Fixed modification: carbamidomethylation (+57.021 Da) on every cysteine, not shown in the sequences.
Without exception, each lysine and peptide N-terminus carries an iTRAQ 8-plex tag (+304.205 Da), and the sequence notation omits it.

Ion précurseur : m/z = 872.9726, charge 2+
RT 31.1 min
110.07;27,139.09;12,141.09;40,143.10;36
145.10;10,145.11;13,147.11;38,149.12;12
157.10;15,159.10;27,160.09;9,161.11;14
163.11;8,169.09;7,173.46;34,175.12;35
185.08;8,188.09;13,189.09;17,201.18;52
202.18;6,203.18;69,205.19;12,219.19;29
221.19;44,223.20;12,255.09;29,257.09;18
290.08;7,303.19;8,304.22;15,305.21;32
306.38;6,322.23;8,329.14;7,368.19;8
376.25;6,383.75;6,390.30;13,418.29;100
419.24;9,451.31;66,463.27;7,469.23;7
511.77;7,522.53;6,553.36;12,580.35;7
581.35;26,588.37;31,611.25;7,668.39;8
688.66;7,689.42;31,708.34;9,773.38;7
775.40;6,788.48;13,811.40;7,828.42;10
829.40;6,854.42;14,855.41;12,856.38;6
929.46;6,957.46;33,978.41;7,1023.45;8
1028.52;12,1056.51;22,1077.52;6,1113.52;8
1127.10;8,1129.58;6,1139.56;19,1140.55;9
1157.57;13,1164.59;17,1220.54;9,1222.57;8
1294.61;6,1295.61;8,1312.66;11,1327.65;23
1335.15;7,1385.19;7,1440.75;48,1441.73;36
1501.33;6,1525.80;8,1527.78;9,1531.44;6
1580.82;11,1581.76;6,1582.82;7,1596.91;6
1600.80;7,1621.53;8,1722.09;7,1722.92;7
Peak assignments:
451.31  y1+
588.37  y2+
689.42  y3+
788.48  y4+
1164.59  y7+
1327.65  y8+
418.29  b1+
581.35  b2+
668.39  b3+
828.42  b4+
957.46  b5+
1056.51  b6+
1157.57  b7+
1139.56  b7-H2O+
390.30  a1+
553.36  a2+
929.46  a5+
1129.58  a7+
110.07  imm. H
305.21  tag ion
Putative peptide: LYSCEVTHK (prob. 99%)
Modified residues: only the fixed ones
Chemical formula: C63[13C]14H125N19[15N]2O22S
Theoretical neutral mass: 1743.9439 Da
Mass error: -7.6 ppm
Share of listed intensity explained: 32%
Bond coverage: 8 of 8
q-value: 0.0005
Measured neutral mass: 1743.931 Da
Cleavage: one end was not made by the enzyme
Order taken from the database: none

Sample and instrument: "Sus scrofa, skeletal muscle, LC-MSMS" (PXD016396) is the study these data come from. The sample was taken from Sus scrofa domesticus. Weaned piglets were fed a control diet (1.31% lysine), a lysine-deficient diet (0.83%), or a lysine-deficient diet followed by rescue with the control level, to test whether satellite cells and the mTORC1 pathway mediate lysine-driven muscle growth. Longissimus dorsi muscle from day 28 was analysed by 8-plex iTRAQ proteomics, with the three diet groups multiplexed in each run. Muscle lysed in SDS/urea buffer with PMSF, reduced with TCEP, alkylated with iodoacetamide, trypsin digested, iTRAQ 8-plex labelled, pooled and fractionated; nano-LC-MS/MS on an Orbitrap instrument. Conditions of this sample: run type: fraction series; strain: Duroc x Landrace x Large White crossbred; material: longissimus dorsi skeletal muscle; multiplexed diets: control (1.31% lysine), lysine deficiency (0.83% lysine), lysine rescue, pooled reference; fraction: 12. Enzymatic digestion was performed using trypsin. MS/MS on Orbitrap Fusion, fragmentation by HCD.